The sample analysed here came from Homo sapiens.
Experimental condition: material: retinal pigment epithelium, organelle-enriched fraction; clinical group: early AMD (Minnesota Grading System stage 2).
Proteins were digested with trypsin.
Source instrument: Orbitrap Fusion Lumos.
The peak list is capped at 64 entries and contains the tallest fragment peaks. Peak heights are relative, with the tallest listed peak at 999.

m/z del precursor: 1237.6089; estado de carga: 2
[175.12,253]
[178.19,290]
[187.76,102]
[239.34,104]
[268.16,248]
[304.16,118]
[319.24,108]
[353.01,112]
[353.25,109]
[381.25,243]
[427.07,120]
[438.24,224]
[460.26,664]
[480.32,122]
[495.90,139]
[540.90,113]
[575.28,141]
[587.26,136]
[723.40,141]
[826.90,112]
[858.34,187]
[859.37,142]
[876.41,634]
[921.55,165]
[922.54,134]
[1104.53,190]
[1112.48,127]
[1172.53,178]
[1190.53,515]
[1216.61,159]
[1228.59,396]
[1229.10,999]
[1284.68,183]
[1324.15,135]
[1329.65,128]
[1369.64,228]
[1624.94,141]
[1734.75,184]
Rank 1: GPLLVQDVVFTDEMAHFDRER
Estimated probability: 99%
Close rivals: none
Chemical formula: C109H168N30O34S
Intensity explained: 59%
Bonds covered: 9 of 20
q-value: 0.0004
Identified fragments: y1 = 175.12 | b3 = 268.16 | y2 = 304.16 | a4 = 353.25 | b4 = 381.25 | y3 = 460.26 | b5 = 480.32 | y4 = 575.28 | b7 = 723.40 | y14²⁺ = 876.41 | y9-H2O = 1172.53 | y9 = 1190.53 | precursor-H2O²⁺ = 1228.59 | precursor-NH3²⁺ = 1229.10 | b12 = 1284.68